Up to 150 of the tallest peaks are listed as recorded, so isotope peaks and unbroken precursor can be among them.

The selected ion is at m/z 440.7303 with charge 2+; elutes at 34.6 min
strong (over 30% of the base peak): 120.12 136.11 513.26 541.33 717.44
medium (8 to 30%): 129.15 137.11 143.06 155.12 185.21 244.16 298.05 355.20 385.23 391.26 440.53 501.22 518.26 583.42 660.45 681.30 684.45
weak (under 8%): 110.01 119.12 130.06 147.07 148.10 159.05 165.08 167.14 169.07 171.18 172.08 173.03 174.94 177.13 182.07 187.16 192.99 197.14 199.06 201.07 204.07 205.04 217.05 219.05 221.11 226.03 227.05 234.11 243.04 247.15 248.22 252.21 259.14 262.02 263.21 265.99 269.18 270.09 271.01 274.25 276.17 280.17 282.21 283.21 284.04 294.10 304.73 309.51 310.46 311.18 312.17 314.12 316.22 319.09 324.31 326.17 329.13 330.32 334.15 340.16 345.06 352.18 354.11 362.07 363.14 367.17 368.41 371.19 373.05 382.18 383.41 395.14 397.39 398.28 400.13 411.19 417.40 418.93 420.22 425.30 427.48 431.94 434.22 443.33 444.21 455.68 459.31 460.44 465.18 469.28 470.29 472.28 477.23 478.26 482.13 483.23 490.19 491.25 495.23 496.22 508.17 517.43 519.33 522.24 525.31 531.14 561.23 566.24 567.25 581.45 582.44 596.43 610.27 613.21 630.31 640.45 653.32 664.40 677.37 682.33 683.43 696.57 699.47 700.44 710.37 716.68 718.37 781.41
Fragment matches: 185.21 y1+ +R(+10) | 298.05 y2+ +L | 385.23 y3+ +S | 513.26 y4+ +Q | 660.45 y5+ +F | 717.44 y6+ +G | 221.11 b2+ +YG | 583.42 b5+ +FQS | 120.12 immonium F | 718.37 y6+ 13C
Hits:
* YGFQSLR(+10)	99%
Modified residues: a heavy SILAC label on R7
Precursor mass error: -2.0 ppm
Matched intensity: 24%
Bond coverage: 6 of 6
Protein match: Prenylcysteine oxidase 1 (PCYOX1, Q9UHG3)
Species: Homo sapiens
Neutral mass: 879.446 Da
Residues whose order the peaks leave open: none

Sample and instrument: The sample material stems from Homo sapiens. Sample conditions: strain: HEK293 Flp-In T-REx; material: whole cell lysate; medium: SILAC DMEM high glucose with 10% dialyzed FBS; time: 72 h after siRNA transfection; silac mix: TRABD siRNA versus non-targeting siRNA. Peptides were generated by digestion with trypsin. Recorded with HCD fragmentation (instrument: Orbitrap Ascend). Expect fragment mass errors of up to 0.5 m/z.